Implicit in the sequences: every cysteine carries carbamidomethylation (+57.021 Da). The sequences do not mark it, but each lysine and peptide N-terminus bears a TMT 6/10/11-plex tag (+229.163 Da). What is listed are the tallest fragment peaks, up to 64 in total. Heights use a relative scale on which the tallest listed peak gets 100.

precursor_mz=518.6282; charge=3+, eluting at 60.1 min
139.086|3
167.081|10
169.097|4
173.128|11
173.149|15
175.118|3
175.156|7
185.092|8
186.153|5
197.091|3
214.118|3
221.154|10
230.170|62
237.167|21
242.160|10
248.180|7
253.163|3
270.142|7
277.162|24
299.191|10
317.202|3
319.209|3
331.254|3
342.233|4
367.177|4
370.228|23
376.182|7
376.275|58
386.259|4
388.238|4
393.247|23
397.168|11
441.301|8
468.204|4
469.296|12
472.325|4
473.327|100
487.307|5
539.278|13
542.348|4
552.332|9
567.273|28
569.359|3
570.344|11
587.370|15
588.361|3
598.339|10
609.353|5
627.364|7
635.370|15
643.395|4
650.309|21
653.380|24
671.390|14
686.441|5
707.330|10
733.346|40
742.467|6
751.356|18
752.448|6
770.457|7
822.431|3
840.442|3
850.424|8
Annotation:
  376.275 y1
  473.327 y2
  237.167 y2(2+)
  587.370 y3
  686.441 y4
  397.168 b1
  468.204 b2
  567.273 b3
  569.359 y3-18
  370.228 b2-98
  469.296 b3-98
  570.344 b4-98
  650.309 b4-18
  671.390 b5-98
  751.356 b5-18
  770.457 b6-98
  850.424 b6-18
  539.278 a3
  214.118 internal-VN
  230.170 cleaved tag
ID: S[Phospho]AVTTVVNPK (very high, 99%)
Molecular formula: C60[13C]8H119N14[15N]2O22P
Error: -0.2 ppm
Bond coverage: 7 of 9
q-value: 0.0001
Protein: Integrin beta-1 (ITGB1, P05556)
Residues: 785-794
Measured neutral mass: 1552.863 Da
Residues the ladder does not order: T4-V6

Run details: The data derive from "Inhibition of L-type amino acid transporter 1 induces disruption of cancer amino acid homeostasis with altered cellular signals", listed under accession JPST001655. The biological source of the sample is Homo sapiens. Recorded for this sample: material: biliary tract cancer cells; strain: KKU-100; time: 15 min; extract: Fe(III)-IMAC phosphopeptide enrichment. Digest: trypsin. Instrument for these spectra: Q Exactive.